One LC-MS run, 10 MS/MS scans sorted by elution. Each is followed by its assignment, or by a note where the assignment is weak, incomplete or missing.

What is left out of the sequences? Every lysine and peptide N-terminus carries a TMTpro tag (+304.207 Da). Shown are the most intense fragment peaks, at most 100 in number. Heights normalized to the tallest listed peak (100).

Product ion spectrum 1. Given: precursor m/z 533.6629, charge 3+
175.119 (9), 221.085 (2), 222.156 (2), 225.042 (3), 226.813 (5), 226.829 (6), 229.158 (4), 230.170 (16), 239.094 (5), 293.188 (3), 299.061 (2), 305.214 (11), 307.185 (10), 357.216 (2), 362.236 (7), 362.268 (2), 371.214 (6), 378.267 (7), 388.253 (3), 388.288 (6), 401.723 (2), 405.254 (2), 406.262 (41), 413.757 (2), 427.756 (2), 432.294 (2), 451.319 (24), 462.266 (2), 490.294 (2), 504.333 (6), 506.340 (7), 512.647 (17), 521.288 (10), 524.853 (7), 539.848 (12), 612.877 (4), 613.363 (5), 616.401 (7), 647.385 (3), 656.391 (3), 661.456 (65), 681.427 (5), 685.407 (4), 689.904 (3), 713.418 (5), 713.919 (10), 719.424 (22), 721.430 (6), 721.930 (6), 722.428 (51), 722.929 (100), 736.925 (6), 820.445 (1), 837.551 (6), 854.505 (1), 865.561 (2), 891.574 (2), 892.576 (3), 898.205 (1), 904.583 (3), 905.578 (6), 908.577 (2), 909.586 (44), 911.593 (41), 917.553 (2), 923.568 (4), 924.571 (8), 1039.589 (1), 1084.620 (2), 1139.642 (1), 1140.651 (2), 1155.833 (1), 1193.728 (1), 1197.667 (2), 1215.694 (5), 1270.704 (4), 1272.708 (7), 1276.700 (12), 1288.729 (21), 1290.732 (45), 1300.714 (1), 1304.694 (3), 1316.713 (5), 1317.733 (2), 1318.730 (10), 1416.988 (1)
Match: TDLKASSLR
Confidence in the match: very likely
Peaks accounted for:
  175.119 y(1)
  305.214 cleaved tag
  378.267 a(1)
  406.262 b(1)
  462.266 y(4)
  521.288 b(2)
  539.848 y(7)(2+)
  612.877 b(6)(2+)
  647.385 b(7)-H2O(2+)
  656.391 b(7)(2+)

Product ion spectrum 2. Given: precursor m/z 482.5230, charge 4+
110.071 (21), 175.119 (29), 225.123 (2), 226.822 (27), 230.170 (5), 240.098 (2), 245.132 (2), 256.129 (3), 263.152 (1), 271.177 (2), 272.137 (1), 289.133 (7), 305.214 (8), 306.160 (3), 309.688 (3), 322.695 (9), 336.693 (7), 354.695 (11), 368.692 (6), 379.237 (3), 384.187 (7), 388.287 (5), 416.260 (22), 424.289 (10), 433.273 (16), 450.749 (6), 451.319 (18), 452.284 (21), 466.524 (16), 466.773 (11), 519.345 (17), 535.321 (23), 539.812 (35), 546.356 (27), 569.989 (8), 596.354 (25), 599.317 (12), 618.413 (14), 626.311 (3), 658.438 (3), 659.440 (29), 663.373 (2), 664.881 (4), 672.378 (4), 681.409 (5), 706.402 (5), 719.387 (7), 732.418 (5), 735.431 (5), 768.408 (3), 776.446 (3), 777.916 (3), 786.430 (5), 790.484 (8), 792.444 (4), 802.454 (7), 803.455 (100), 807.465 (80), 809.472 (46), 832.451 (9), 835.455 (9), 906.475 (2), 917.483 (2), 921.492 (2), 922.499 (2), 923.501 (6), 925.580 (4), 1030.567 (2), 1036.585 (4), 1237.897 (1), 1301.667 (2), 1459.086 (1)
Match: FM[Oxidation]HLDKDGAIR
Confidence in the match: near certain
Peaks accounted for:
  110.071 H immonium
  175.119 y(1)
  271.177 y(2)-NH3
  305.214 cleaved tag
  368.692 b(3)(2+)
  416.260 y(4)
  424.289 a(1)
  452.284 b(1)
  466.524 p-CH4SO(4+)
  466.773 p-CH4SO(4+) iso1
  535.321 b(2)-CH4SO
  539.812 y(7)(2+)
  596.354 y(8)(2+)
  599.317 b(2)
  664.881 y(9)(2+)
  672.378 b(3)-CH4SO
  776.446 int(LDKD)

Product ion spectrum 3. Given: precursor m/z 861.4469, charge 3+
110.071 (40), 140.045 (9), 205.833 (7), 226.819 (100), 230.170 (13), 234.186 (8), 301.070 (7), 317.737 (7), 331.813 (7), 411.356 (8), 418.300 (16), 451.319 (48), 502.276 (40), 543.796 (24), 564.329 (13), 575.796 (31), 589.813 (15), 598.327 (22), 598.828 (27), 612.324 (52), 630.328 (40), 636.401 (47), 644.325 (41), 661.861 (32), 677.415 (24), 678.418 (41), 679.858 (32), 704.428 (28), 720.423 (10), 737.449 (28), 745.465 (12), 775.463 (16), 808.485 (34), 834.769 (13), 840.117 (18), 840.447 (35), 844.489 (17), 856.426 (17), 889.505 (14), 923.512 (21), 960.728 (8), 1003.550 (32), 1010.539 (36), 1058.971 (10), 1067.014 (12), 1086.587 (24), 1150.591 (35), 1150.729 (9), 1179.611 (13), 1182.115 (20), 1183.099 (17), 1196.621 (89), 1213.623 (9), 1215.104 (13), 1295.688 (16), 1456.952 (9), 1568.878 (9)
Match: LGTQANNM[Oxidation]HVWSDATGQK
Confidence in the match: near certain
Peaks accounted for:
  110.071 H immonium
  418.300 b(1)
  451.319 y(1)
  589.813 y(8)-H2O(2+)
  636.401 y(3)
  644.325 b(9)(2+)
  704.428 b(4)
  720.423 y(4)-NH3
  737.449 y(4)
  775.463 b(5)
  808.485 y(5)
  840.117 p-CH4SO(3+)
  840.447 p-CH4SO(3+) iso1
  889.505 b(6)
  923.512 y(6)
  1003.550 b(7)
  1010.539 y(7)
  1086.587 b(8)-CH4SO
  1150.591 b(8)
  1196.621 y(8)
  1295.688 y(9)

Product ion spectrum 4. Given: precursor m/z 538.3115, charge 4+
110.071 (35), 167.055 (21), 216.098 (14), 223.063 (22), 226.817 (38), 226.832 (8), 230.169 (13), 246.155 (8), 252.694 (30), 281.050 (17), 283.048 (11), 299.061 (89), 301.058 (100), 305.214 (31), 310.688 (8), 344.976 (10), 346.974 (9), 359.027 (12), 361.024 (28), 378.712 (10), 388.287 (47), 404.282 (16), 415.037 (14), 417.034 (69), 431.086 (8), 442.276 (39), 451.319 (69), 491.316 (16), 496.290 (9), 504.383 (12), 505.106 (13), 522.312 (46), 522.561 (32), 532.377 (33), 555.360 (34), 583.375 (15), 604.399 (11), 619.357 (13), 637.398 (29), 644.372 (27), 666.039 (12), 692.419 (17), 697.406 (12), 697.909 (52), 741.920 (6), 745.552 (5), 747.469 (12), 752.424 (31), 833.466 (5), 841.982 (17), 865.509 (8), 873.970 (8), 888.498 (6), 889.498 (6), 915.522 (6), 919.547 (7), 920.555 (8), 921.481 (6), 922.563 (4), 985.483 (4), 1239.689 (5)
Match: VSLEKNDHLM[Oxidation]LAR
Confidence in the match: very likely
Peaks accounted for:
  110.071 H immonium
  246.155 y(2)
  305.214 cleaved tag
  378.712 y(6)(2+)
  404.282 b(1)
  442.276 y(4)-CH4SO
  491.316 b(2)
  522.312 p-CH4SO(4+)
  522.561 p-CH4SO(4+) iso1
  555.360 y(5)-CH4SO
  583.375 b(5)(2+)
  604.399 b(3)
  619.357 y(5)
  692.419 y(6)-CH4SO
  697.909 b(7)(2+)
  841.982 y(12)-CH4SO(2+)
  873.970 y(12)(2+)
  985.483 y(8)

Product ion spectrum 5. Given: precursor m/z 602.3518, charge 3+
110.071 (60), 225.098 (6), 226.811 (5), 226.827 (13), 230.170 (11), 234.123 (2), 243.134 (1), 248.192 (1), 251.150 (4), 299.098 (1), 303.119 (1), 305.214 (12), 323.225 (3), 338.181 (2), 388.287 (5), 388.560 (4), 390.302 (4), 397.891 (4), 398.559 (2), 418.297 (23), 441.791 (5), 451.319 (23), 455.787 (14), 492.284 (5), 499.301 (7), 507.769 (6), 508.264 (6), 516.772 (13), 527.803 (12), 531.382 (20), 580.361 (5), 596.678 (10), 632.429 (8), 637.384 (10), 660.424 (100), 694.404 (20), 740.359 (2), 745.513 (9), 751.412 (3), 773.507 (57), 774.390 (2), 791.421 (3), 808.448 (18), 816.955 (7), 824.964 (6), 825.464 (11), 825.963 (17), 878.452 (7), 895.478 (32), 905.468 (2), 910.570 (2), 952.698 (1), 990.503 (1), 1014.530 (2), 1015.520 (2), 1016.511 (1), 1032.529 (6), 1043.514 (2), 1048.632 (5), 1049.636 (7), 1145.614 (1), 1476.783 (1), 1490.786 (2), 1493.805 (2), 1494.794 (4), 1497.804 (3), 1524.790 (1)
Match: LLEIHSNGGEK
Confidence in the match: near certain
Peaks accounted for:
  110.071 H immonium
  225.098 int(HS)
  243.134 int(LE)
  251.150 int(IH)
  305.214 cleaved tag
  338.181 int(IHS)
  390.302 a(1)
  418.297 b(1)
  451.319 y(1)
  455.787 b(5)(2+)
  499.301 b(6)(2+)
  507.769 y(7)-H2O(2+)
  516.772 y(7)(2+)
  531.382 b(2)
  580.361 y(2)
  596.678 p-NH3(3+)
  632.429 a(3)
  637.384 y(3)
  660.424 b(3)
  694.404 y(4)
  745.513 a(4)
  773.507 b(4)
  791.421 y(5)-NH3
  808.448 y(5)
  878.452 y(6)-NH3
  895.478 y(6)
  910.570 b(5)
  1014.530 y(7)-H2O
  1032.529 y(7)
  1145.614 y(8)

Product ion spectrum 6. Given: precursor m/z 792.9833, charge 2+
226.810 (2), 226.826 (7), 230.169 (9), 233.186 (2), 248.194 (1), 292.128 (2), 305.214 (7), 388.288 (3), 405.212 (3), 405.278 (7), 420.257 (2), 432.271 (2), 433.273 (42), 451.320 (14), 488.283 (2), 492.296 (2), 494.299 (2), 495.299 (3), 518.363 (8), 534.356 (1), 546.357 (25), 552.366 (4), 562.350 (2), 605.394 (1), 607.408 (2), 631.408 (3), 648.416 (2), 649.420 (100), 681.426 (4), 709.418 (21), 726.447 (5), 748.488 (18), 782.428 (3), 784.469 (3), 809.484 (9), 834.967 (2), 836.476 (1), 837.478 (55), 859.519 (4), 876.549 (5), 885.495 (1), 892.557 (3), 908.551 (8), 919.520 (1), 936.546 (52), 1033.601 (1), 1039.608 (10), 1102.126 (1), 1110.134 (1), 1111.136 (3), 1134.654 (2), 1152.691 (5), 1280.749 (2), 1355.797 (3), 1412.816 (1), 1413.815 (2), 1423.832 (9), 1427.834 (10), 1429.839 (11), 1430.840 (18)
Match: QIYQVPTK
Confidence in the match: near certain
Peaks accounted for:
  292.128 int(YQ)
  305.214 cleaved tag
  405.212 int(IYQ)
  405.278 a(1)
  433.273 b(1)
  451.320 y(1)
  518.363 a(2)
  534.356 y(2)-H2O
  546.357 b(2)
  552.366 y(2)
  631.408 y(3)-H2O
  649.420 y(3)
  681.426 a(3)
  709.418 b(3)
  748.488 y(4)
  784.469 p-NH3(2+)
  809.484 a(4)
  837.478 b(4)
  859.519 y(5)-NH3
  876.549 y(5)
  908.551 a(5)
  919.520 b(5)-NH3
  936.546 b(5)
  1033.601 b(6)
  1039.608 y(6)
  1134.654 b(7)
  1152.691 y(7)

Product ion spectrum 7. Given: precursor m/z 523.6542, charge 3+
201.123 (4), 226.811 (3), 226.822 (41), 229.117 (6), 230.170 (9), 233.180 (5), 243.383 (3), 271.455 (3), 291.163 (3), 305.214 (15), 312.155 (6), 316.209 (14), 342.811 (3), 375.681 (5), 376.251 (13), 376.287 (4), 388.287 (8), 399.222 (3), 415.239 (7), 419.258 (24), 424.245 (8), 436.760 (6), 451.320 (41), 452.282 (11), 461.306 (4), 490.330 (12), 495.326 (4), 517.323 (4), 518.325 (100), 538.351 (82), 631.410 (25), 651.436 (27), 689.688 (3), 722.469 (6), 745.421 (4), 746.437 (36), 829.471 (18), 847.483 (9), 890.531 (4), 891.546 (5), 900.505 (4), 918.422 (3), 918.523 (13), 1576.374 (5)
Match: NVIDTALSK
Confidence in the match: near certain
Peaks accounted for:
  201.123 int(LS)
  229.117 int(ID)
  305.214 cleaved tag
  419.258 b(1)
  451.320 y(1)
  490.330 a(2)
  518.325 b(2)
  538.351 y(2)
  631.410 b(3)
  651.436 y(3)
  722.469 y(4)
  746.437 b(4)
  829.471 b(5)-H2O
  847.483 b(5)
  890.531 a(6)
  900.505 b(6)-H2O
  918.523 b(6)

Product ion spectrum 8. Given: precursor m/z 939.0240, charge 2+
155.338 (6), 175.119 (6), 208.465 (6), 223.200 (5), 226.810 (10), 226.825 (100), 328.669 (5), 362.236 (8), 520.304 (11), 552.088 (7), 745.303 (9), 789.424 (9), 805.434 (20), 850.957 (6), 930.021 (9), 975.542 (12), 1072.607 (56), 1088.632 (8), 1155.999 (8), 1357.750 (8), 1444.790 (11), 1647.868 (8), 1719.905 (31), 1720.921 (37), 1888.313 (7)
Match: GASGIDGLLSTAAGVQR
Confidence in the match: toss-up
Runners-up: GASGIDGLISTAAGVQR [toss-up]
Mass alone cannot separate the I and L versions.
Peaks accounted for, taking the likeliest candidate:
  175.119 y(1)
  362.236 b(1)
  520.304 b(3)
  789.424 y(8)
  805.434 b(6)
  930.021 p-H2O(2+)
  975.542 b(8)
  1072.607 y(11)
  1088.632 b(9)
  1357.750 y(14)
  1444.790 y(15)

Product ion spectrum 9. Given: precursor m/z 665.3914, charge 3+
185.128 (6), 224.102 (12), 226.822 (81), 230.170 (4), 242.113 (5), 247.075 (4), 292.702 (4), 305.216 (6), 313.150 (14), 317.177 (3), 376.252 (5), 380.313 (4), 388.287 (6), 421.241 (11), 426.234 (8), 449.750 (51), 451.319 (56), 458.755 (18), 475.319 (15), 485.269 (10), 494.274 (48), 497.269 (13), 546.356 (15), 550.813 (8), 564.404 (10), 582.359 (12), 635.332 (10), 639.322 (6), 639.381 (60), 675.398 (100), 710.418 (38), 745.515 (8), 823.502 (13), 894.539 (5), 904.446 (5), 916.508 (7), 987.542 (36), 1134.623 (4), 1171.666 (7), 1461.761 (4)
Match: AVAEPSGALALAGMK
Confidence in the match: near certain
Peaks accounted for:
  185.128 int(AL)
  224.102 int(PSG-H2O)
  242.113 int(PSG)
  305.216 cleaved tag
  313.150 int(PSGA)
  376.252 b(1)
  426.234 int(PSGAL)
  451.319 y(1)
  475.319 b(2)
  497.269 int(PSGALA)
  546.356 b(3)
  582.359 y(2)
  639.381 y(3)
  675.398 b(4)
  710.418 y(4)
  823.502 y(5)
  894.539 y(6)
  916.508 b(7)
  987.542 b(8)
  1171.666 b(10)

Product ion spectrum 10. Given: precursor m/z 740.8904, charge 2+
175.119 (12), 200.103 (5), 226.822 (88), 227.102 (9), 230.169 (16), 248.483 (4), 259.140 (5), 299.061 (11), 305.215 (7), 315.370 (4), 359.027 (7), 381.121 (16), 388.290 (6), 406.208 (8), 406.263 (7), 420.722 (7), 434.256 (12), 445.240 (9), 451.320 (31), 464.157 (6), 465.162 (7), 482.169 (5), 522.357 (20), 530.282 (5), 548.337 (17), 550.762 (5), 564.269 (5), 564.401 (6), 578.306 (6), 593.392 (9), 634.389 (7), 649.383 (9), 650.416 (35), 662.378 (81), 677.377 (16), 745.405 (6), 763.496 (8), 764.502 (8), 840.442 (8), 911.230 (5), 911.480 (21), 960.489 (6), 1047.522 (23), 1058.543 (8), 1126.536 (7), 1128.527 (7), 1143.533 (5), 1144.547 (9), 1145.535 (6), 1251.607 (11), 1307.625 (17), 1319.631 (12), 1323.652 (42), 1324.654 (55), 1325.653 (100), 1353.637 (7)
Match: ESGVYAFFTR
Confidence in the match: very likely
Peaks accounted for:
  175.119 y(1)
  259.140 y(2)-NH3
  305.215 cleaved tag
  406.208 y(3)-NH3
  406.263 a(1)
  434.256 b(1)
  578.306 b(3)
  649.383 a(4)
  677.377 b(4)
  840.442 b(5)
  911.480 b(6)
  960.489 y(8)
  1047.522 y(9)
  1058.543 b(7)

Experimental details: Digested with trypsin. Acquisition instrument: Orbitrap Fusion Lumos.